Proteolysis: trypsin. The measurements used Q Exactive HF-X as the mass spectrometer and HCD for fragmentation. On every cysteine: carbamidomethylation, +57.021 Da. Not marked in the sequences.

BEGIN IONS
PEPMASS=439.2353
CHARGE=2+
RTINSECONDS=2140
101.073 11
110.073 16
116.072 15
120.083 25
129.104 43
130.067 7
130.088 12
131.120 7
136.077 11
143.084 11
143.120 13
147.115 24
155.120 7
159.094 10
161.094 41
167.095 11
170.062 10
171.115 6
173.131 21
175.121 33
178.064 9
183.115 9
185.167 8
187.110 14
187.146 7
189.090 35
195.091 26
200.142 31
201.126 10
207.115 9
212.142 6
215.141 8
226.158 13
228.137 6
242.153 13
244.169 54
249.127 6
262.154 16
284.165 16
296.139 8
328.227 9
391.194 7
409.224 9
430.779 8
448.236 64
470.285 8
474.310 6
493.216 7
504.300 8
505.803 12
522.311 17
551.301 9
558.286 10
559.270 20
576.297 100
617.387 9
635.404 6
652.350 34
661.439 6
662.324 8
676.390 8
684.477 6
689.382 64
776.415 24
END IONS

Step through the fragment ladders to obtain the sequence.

The precursor ion (m/z 439.2353, charge 2+) has a neutral mass of 876.456 Da.

Series: y; read from: C-terminus; start: water plus a proton (19.018):
y1 175.121: +156.103 = R
y2 262.154: +87.033 = S
y3 448.236: +186.082 = W
y4 576.297: +128.061 = Q
y5 689.382: +113.085 = L/I
y6 776.415: +87.033 = S
The whole peptide (MH+) lies 101.05 above the last y ion, matching T

Peptide match TSIQWSR; calc. mass 876.445 Da. The mass differences alone cannot distinguish L from I.

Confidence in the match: firm
Fragment assignments:
mz,ion
101.07,imm. Q
159.09,imm. W
161.09,a2
175.12,y1
189.09,b2
262.15,y2
284.17,b3-H2O
448.24,y3
558.29,y4-H2O
559.27,y4-NH3
576.30,y4
689.38,y5
776.42,y6